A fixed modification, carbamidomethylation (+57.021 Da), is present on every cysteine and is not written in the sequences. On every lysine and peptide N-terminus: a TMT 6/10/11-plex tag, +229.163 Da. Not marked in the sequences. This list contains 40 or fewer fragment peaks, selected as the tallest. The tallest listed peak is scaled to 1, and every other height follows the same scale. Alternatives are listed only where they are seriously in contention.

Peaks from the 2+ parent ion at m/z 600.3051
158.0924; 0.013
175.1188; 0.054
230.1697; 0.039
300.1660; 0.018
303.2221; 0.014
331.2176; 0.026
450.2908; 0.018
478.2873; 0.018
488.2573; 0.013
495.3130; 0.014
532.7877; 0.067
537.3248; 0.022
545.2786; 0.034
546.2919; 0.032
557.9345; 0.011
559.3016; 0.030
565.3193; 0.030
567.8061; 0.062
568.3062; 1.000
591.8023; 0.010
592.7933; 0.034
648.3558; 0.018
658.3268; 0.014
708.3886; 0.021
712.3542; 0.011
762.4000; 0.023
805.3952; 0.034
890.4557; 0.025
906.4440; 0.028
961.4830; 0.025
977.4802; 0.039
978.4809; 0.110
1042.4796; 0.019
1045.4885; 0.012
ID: TFSM[Oxidation]NQAR
Match confidence: high, 90%
Competing matches: n/a
Chemical formula: C47[13C]4H83N14[15N]O16S | Share of listed intensity explained: 71% | Bonds covered: 5 of 7 | Precursor neutral mass: 1198.596 Da | Order not fixed by the main ion series: N5-A7
Labelled peaks:
  158.0924 y1-NH3
  175.1188 y1
  230.1697 cleaved tag
  303.2221 a1
  331.2176 b1
  450.2908 a2
  478.2873 b2
  488.2573 y4
  537.3248 a3
  565.3193 b3
  568.3062 precursor-CH4SO^2
  648.3558 b4-CH4SO
  658.3268 y6-CH4SO
  712.3542 b4
  762.4000 b5-CH4SO
  805.3952 y7-CH4SO
  890.4557 b6-CH4SO

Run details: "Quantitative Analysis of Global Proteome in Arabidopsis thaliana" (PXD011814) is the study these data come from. The sample under study is from Arabidopsis thaliana. Quantitative proteomics of Arabidopsis thaliana seedlings comparing the gr1 mutant with wild type. Samples were TMT 6-plex labelled, pooled and fractionated by high pH reverse-phase HPLC, so each run is one fraction of the mixed sample. Sample details: material: seedling. enzyme=trypsin. Instrument: Q Exactive (fragmentation by HCD).